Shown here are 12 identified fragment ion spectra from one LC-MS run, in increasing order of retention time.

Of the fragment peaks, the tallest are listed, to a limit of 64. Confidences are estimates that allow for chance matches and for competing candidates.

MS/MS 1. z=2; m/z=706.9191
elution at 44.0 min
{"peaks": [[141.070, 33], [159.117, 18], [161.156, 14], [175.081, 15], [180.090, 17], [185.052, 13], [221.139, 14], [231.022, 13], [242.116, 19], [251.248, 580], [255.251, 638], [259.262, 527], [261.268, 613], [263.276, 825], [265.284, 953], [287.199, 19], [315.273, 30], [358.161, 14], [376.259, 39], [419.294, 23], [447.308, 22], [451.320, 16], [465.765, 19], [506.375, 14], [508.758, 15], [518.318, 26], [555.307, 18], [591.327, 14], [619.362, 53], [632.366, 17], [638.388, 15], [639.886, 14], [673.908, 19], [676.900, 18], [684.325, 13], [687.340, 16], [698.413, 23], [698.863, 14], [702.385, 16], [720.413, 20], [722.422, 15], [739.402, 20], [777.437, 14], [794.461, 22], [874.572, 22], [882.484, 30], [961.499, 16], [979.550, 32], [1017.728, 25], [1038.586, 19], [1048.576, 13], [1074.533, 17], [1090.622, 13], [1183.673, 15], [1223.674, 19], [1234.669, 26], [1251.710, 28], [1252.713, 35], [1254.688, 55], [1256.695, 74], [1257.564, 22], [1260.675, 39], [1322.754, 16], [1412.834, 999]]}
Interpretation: [TMTpro]-AAATTGQGK[TMTpro] (confidence 0.90)
PTMs: a TMTpro tag on the N-terminus and a TMTpro tag on K9
Backbone bonds with an ion: 6 of 8
Interpreted peaks:
b1	376.26
a2	419.29
y1	451.32
b3	518.32
b4	619.36
p-NH3 2+	698.41
b5	720.41
b6	777.44
y5	794.46

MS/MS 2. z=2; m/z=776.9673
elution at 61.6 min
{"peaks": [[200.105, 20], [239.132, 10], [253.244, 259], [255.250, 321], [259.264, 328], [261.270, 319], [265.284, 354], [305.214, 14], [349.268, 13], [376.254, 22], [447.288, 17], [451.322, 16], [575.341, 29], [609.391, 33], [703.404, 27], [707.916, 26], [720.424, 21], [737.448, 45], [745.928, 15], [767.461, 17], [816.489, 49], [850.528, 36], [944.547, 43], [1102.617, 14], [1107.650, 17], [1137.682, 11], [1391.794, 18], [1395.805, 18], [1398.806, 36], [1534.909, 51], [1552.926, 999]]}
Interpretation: [TMTpro]-AAGAQIQGTK[TMTpro] (confidence 0.90)
PTMs: a TMTpro tag on the N-terminus and a TMTpro tag on K10
Backbone bonds with an ion: 7 of 9
Interpreted peaks:
tag ion	305.21
b1	376.25
b2	447.29
y1	451.32
b4	575.34
y3	609.39
b5	703.40
y4-NH3	720.42
y4	737.45
b6	816.49
y5	850.53
b7	944.55
b9	1102.62
p	1552.93

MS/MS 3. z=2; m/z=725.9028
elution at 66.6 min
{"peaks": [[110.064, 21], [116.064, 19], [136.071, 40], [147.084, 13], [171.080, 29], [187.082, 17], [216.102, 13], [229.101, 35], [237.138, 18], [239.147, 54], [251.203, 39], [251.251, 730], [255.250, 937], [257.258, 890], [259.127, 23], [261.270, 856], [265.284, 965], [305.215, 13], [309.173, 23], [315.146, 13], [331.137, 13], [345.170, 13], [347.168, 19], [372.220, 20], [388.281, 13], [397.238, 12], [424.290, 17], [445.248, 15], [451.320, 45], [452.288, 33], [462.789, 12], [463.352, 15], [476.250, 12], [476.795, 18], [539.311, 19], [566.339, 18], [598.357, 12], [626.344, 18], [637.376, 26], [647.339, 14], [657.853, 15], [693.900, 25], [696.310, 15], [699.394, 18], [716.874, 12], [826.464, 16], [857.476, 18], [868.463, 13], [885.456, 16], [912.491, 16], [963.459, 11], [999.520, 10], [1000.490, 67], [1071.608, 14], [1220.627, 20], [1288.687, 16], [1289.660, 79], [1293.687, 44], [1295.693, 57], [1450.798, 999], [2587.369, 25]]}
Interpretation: [TMTpro]-FSSTSADK[TMTpro] (confidence 0.90)
PTMs: a TMTpro tag on the N-terminus and a TMTpro tag on K8
Backbone bonds with an ion: 6 of 7
Interpreted peaks:
tag ion	305.22
a1	424.29
y1	451.32
b1	452.29
b2	539.31
y2	566.34
a3	598.36
b3	626.34
y3	637.38
b6	885.46
y6	912.49
y7	999.52
b7	1000.49
p	1450.80

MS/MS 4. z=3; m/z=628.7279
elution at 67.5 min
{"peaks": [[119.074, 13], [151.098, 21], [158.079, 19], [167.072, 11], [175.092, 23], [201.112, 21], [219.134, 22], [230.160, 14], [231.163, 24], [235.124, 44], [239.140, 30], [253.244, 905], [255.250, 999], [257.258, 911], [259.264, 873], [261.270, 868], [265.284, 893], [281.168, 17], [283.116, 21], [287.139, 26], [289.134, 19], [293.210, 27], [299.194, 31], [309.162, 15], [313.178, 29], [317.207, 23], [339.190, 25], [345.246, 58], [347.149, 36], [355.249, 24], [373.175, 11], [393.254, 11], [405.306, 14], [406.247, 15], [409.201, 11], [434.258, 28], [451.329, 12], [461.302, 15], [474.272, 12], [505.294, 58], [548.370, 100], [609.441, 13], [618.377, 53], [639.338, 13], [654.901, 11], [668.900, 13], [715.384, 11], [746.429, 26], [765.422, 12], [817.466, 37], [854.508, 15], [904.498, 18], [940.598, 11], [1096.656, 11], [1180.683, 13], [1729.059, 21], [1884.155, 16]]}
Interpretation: [TMTpro]-EAIQASK[TMTpro]PK[TMTpro] (confidence 0.90)
PTMs: a TMTpro tag on the N-terminus, a TMTpro tag on K7 and a TMTpro tag on K9
Backbone bonds with an ion: 7 of 8
Interpreted peaks:
b1	434.26
b2	505.29
y2	548.37
b3	618.38
b7 2+	668.90
b4	746.43
b5	817.47
b6	904.50
p	1884.16

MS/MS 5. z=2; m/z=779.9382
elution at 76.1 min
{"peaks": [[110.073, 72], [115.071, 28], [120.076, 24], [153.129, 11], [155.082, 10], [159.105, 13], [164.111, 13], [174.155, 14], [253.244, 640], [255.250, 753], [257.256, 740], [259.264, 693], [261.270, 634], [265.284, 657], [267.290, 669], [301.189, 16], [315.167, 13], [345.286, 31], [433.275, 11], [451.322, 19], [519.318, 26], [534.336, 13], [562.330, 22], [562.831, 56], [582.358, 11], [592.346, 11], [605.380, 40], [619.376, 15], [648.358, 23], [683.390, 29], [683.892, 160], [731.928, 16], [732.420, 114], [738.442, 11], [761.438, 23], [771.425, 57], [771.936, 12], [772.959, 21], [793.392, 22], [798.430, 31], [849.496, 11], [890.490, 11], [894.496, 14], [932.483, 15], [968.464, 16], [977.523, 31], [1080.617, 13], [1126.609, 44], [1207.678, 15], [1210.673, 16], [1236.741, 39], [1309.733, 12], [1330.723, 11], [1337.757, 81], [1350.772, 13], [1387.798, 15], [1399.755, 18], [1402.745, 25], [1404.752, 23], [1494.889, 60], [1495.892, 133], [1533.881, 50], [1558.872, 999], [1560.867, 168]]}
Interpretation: [TMTpro]-QTNIESMK[TMTpro] (confidence 0.90)
PTMs: a TMTpro tag on the N-terminus and a TMTpro tag on K8
Backbone bonds with an ion: 6 of 7
Interpreted peaks:
b1	433.28
y1	451.32
y2	582.36
b3	648.36
b4	761.44
p-NH3 2+	771.43
y4	798.43
b5	890.49
y5-NH3	894.50
b6	977.52
y7	1126.61
p	1558.87

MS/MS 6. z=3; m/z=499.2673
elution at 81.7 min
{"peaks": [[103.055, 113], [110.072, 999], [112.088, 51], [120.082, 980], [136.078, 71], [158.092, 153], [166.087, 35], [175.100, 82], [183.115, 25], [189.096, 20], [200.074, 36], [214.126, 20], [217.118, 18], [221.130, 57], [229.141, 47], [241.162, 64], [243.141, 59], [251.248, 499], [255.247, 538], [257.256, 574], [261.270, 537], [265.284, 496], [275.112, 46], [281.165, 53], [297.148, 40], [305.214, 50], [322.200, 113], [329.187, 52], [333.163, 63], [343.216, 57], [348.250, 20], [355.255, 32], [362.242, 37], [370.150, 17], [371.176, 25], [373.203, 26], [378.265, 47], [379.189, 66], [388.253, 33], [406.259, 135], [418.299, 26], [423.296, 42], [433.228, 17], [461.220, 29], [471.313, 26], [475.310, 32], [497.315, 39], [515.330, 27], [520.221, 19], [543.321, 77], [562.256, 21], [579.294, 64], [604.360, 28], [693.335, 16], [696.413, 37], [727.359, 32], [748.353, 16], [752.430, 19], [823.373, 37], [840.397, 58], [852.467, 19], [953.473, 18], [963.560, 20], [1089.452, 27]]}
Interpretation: [TMTpro]-THLNFQEFR (confidence 0.95)
PTMs: a TMTpro tag on the N-terminus
Backbone bonds with an ion: 4 of 8
Interpreted peaks:
immonium H	110.07
immonium R-NH3	112.09
immonium F	120.08
y1-NH3	158.09
tag ion	305.21
a1	378.27
b1	406.26
y3-H2O	433.23
a2	515.33
b2	543.32
y4-NH3	562.26
y4	579.29
b4-H2O	752.43
y6-NH3	823.37
y6	840.40
y7	953.47

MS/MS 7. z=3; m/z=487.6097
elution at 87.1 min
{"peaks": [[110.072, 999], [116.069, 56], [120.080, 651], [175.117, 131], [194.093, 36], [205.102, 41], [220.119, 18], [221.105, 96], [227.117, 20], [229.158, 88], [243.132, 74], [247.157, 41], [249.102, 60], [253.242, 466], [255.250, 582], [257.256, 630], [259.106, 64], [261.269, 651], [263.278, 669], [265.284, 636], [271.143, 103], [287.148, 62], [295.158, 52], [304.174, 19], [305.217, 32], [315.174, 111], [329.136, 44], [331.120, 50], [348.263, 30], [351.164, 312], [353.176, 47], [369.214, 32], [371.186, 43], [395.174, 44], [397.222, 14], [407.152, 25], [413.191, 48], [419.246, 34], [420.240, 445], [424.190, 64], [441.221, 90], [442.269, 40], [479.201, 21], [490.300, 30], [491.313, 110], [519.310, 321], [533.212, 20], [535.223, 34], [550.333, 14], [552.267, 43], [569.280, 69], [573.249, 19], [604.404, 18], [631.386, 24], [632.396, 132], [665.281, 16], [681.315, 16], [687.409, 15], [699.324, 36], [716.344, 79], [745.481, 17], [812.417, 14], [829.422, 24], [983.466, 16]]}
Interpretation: [TMTpro]-DVLLFQHER (confidence 0.99)
PTMs: a TMTpro tag on the N-terminus
Backbone bonds with an ion: 7 of 8
Protein's organism: Cricetulus griseus
Interpreted peaks:
immonium H	110.07
immonium F	120.08
y1	175.12
tag ion	305.22
int. FQH	413.19
b1	420.24
y3-NH3	424.19
y3	441.22
a2	491.31
b2	519.31
y4	569.28
a3	604.40
b3	632.40
y5-NH3	699.32
y5	716.34
b4	745.48
y6-NH3	812.42
y6	829.42

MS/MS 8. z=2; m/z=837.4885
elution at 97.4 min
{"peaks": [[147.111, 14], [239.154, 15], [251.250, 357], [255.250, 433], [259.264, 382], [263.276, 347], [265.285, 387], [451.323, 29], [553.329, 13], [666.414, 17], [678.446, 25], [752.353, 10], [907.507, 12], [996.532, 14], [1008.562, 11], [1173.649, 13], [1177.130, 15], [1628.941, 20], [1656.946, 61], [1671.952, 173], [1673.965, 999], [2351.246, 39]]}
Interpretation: [TMTpro]-TFLTNDQVK[TMTpro] (confidence 0.90)
PTMs: a TMTpro tag on the N-terminus and a TMTpro tag on K9
Backbone bonds with an ion: 5 of 8
Interpreted peaks:
y1	451.32
b2	553.33
b3	666.41
y3	678.45
y5	907.51
b6	996.53
y6	1008.56
p	1673.97

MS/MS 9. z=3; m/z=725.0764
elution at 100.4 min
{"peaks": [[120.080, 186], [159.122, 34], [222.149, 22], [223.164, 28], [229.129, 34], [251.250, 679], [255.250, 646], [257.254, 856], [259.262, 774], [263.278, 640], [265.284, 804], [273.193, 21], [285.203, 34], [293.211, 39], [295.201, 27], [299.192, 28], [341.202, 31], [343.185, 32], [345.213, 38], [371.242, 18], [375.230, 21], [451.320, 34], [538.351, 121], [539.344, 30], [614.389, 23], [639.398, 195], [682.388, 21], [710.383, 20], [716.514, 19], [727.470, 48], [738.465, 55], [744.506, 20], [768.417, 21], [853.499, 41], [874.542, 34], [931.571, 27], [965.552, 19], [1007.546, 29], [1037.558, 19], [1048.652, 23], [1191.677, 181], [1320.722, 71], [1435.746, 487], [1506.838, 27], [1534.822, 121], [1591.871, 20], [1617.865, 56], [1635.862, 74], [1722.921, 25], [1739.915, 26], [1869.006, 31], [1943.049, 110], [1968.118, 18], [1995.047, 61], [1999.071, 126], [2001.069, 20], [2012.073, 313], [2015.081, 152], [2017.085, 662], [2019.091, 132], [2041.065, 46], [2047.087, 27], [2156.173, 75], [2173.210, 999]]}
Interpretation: [TMTpro]-RIGIFGQDEDVTSK[TMTpro] (confidence 0.99)
PTMs: a TMTpro tag on the N-terminus and a TMTpro tag on K14
Backbone bonds with an ion: 7 of 13
Interpreted peaks:
immonium F	120.08
y1	451.32
y2	538.35
b3-NH3	614.39
y3	639.40
a4	716.51
b4-NH3	727.47
y4	738.47
b4	744.51
y5	853.50
b5-NH3	874.54
b6-NH3	931.57
b8	1191.68
b9	1320.72
b10	1435.75
b11	1534.82
b12-H2O	1617.87
b12	1635.86
p	2173.21

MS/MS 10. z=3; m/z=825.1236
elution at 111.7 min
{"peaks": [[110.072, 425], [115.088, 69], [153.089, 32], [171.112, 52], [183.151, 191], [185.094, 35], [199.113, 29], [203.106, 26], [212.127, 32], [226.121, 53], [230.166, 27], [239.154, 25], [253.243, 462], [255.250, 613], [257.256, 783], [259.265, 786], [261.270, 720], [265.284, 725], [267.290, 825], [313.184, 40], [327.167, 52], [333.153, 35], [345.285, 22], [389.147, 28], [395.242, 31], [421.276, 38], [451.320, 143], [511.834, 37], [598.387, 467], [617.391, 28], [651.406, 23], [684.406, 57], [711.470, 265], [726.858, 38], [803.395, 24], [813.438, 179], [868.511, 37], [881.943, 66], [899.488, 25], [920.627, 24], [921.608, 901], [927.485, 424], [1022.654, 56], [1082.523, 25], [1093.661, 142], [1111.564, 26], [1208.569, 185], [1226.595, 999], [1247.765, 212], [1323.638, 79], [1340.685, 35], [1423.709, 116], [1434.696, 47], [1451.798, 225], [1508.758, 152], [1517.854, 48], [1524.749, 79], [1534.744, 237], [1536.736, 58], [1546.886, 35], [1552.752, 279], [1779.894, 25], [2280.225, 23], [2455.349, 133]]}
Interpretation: [TMTpro]-LEHENPSDPQTPLIFK[TMTpro] (confidence 0.99)
PTMs: a TMTpro tag on the N-terminus and a TMTpro tag on K16
Backbone bonds with an ion: 11 of 15
Interpreted peaks:
immonium H	110.07
int. PQT	327.17
y1	451.32
y6 2+	511.83
y2	598.39
b3	684.41
y3	711.47
b4	813.44
b13 2+	881.94
a5	899.49
y5	921.61
b5	927.49
y6	1022.65
b7	1111.56
b8-H2O	1208.57
b8	1226.60
y8	1247.77
b9	1323.64
b10-NH3	1434.70
a11	1524.75
b11-H2O	1534.74
y11	1546.89
b11	1552.75

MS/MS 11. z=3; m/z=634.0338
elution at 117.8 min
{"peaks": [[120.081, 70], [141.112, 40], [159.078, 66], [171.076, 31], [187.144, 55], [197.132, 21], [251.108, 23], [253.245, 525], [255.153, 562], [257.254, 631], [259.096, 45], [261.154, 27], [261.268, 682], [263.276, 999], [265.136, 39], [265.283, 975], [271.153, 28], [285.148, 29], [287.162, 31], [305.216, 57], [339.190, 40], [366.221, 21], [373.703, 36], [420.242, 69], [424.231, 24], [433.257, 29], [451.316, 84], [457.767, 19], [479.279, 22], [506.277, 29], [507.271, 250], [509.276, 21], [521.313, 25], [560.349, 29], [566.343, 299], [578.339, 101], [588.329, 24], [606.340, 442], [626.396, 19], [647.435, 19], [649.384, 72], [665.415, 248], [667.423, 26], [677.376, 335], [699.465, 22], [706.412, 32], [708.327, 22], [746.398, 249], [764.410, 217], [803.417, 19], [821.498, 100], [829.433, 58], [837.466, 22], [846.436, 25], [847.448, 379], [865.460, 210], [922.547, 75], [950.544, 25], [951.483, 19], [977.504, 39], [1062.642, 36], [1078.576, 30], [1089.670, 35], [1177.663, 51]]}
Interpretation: [TMTpro]-DSVASTITGVVDK[TMTpro] (confidence 0.99)
PTMs: a TMTpro tag on the N-terminus and a TMTpro tag on K13
Backbone bonds with an ion: 11 of 12
Protein's organism: Cricetulus griseus
Interpreted peaks:
b1	420.24
y1	451.32
a2	479.28
b2	507.27
y2	566.34
a3	578.34
b3-H2O	588.33
b3	606.34
a4	649.38
y3	665.42
b4	677.38
b5-H2O	746.40
b5	764.41
y5	821.50
a6	837.47
b6-H2O	847.45
b6	865.46
y6	922.55
p 2+	950.54

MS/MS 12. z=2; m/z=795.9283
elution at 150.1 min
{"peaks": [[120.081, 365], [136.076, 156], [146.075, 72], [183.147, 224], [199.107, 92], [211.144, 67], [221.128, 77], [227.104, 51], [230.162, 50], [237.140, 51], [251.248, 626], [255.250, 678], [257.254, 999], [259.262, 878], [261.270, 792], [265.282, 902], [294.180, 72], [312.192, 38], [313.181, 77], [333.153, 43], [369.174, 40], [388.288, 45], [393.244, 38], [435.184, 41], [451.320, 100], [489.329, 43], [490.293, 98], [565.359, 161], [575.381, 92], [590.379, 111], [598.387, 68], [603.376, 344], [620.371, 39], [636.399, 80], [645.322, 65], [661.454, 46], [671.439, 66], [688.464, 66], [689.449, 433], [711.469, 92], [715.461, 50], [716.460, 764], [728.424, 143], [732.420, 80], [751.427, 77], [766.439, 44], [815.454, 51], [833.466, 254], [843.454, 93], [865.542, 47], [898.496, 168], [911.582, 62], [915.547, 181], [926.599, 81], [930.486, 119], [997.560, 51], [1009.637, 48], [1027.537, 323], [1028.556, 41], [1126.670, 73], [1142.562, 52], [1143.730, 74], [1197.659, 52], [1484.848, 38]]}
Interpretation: [Acetyl]-MTNQYSILFK[TMTpro] (confidence 0.90)
PTMs: acetylation on the N-terminus and a TMTpro tag on K10
Backbone bonds with an ion: 4 of 9
Interpreted peaks:
immonium F	120.08
immonium Y	136.08
y1	451.32
y2	598.39
y3	711.47
y5	911.58
Probably co-isolated: [TMTpro]-QGLLPLTFADPSDYNK[TMTpro], 3+, precursor 796.44. Ions: b2 490.29, y2 565.36, b3 603.38, b4 716.46, y3 728.42, y4 843.45, b6 926.60, y5 930.49, y6 1027.54, y7 1142.56

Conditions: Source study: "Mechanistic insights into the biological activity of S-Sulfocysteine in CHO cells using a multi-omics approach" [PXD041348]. Source organism: Cricetulus griseus. Sample details: run type: fraction series; strain: CHO-K1 GS; material: cells; extract: tryptic peptides, high pH reversed-phase fraction; fraction: fraction 3. Peptides were produced with trypsin as the protease. Run on timsTOF Pro.